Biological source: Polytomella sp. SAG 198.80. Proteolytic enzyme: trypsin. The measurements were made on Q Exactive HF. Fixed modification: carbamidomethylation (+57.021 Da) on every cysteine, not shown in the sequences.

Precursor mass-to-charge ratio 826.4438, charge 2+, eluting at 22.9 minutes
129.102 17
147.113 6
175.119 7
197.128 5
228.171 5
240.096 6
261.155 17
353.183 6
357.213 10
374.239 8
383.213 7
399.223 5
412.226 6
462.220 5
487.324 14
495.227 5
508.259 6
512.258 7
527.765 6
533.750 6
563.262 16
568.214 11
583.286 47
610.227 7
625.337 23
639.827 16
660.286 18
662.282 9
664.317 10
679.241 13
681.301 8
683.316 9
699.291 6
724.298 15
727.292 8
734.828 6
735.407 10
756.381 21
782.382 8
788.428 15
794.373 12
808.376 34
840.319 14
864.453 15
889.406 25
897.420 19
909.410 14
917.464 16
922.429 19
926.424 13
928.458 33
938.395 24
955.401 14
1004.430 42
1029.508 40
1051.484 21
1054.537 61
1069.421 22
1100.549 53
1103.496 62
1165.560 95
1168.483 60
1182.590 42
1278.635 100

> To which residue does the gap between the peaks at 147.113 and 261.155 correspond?
A gap of 114.042 fits asparagine (N), residue mass 114.043.

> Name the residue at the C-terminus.
K = lysine.

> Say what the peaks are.
y1 +K (147.113), y2 +N (261.155), y3 +L (374.239), y4 +L (487.324), y6 +WD (788.428), y7 +E (917.464), y8 +H (1054.537), y8++ (527.765), y9 +Q (1182.590), b2 +VK (228.171), b3 +E (357.213), b6 +IQH (735.407), b7 +E (864.453), b9 +WD (1165.560), b9++ (583.286), b10 +L (1278.635), b10++ (639.827), y1-H2O (129.102), HEWD internal (568.214)

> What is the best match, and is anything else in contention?
VKEIQHEWDLLNK
Probability: 0.98
Not ruled out: nothing close

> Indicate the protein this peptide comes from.
Histidine kinase/HSP90-like ATPase domain-containing protein (PPAR00522_LOCUS4346, A0A7S0UNZ3, Polytomella parva), residues 256 to 268.